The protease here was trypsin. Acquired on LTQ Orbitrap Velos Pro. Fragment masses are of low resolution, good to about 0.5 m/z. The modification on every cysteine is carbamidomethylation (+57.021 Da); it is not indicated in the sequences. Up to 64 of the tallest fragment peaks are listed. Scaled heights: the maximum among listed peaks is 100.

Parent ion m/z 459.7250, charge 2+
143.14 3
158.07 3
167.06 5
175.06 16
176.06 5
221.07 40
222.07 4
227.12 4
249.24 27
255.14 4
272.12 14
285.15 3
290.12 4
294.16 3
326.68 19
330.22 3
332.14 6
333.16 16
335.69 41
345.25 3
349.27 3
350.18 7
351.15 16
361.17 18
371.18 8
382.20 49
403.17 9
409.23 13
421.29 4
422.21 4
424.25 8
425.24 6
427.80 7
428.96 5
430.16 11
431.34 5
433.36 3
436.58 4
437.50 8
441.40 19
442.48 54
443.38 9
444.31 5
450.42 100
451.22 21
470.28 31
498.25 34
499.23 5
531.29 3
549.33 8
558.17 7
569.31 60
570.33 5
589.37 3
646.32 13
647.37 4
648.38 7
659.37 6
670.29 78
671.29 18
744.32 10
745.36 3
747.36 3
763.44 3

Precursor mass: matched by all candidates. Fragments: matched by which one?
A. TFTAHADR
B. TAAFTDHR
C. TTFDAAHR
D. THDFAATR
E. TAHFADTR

A
How many b and y ions does each candidate match? 14 for A, 3 for B, 6 for C, 3 for D and 3 for E.

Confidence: near certain
Ion assignments:
175.06,y1+
290.12,y2+
361.17,y3+
498.25,y4+
569.31,y5+
285.15,y5++
670.29,y6+
335.69,y6++
409.23,y7++
249.24,b2+
350.18,b3+
421.29,b4+
558.17,b5+
744.32,b7+
158.07,y1-NH3+
272.12,y2-H2O+
326.68,y6-H2O++
332.14,b3-H2O+
333.16,b3-NH3+
403.17,b4-H2O+
221.07,a2+
450.42,precursor-H2O++
499.23,y4+ 13C
570.33,y5+ 13C
671.29,y6+ 13C
745.36,b7+ 13C